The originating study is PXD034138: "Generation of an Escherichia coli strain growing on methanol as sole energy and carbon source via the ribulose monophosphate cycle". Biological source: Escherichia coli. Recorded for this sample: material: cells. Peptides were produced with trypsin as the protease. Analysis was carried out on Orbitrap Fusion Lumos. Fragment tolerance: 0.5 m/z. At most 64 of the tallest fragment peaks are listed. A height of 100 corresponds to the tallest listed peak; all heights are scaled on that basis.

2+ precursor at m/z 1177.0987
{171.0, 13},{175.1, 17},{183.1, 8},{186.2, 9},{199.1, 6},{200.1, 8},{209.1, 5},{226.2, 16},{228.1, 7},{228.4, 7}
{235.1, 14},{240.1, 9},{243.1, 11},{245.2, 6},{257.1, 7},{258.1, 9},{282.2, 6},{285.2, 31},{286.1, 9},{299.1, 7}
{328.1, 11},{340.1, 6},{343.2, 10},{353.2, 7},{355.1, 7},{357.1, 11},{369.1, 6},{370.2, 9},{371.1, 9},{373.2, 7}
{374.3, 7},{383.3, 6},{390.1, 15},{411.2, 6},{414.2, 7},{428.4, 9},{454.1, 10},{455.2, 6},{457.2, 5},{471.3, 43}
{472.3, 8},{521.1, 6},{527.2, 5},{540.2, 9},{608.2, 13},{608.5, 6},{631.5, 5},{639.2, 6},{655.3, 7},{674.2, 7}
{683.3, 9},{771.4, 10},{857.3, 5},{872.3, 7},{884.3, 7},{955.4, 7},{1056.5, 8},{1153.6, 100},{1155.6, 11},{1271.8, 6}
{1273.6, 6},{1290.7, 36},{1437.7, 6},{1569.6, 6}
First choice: VANLEFNQFHPTALYHPQAR - 0.99
Modified residues: none; Chemical formula: C108H157N31O29; Theoretical neutral mass: 2352.1763 Da; Intensity explained: 50%; Bonds covered: 13 of 19; From protein: L-aspartate oxidase (nadB, Q8XA23); Observed mass: 2352.183 Da
Fragment annotation: b2 171.0; y1 175.1; y2-H2O 228.1; a3 257.1; b3 285.2; y3-NH3 357.1; a4 370.2; y3 374.3; y4 471.3; y4 M+1 472.3; b5 527.2; y5 608.2; b6 674.2; y6 or b7-NH3 771.4; y8 955.4; y9 1056.5; y10 1153.6; y11-NH3 1273.6; y11 1290.7; y12 1437.7